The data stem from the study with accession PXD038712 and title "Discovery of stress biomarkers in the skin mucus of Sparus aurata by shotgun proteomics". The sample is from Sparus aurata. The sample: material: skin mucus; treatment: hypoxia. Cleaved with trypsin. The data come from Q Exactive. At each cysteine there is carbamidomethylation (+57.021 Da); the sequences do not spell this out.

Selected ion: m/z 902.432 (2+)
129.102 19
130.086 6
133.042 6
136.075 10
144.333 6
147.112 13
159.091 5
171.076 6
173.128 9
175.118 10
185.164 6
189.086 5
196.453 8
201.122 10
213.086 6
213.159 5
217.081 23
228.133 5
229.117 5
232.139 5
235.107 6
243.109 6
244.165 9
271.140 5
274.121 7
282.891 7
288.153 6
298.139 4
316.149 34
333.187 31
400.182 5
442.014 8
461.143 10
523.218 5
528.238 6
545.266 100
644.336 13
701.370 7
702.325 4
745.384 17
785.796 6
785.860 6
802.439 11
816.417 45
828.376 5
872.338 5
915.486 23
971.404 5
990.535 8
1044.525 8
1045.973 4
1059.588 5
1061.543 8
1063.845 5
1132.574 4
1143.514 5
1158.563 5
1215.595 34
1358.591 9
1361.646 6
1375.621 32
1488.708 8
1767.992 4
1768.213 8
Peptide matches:
- TDVLCGNEVATVPDTGR (very strong, 99%)
Chemical formula: C73H122N22O29S | Monoisotopic mass: 1802.8469 Da | Bonds covered: 14 of 16 | Protein match: Alpha-2-macroglobulin-like (LOC115569121, A0A671ULM8) | Position in protein: 903-919
Fragment assignments:
175.118 → y1
232.139 → y2
333.187 → y3
545.266 → y5
644.336 → y6
745.384 → y7
816.417 → y8
915.486 → y9
1044.525 → y10
1158.563 → y11
1215.595 → y12
1375.621 → y13
1488.708 → y14
217.081 → b2
316.149 → b3
528.238 → y5-17
1358.591 → y13-17
298.139 → b3-18
872.338 → b8-17
971.404 → b9-17
189.086 → a2
288.153 → a3
173.128 → int TV-28
185.164 → int VL-28
201.122 → int TV
213.086 → int PD
213.159 → int VL
229.117 → int EV
274.121 → int LC
400.182 → int GNEV
461.143 → int CGNE
133.042 → immonium C(cam)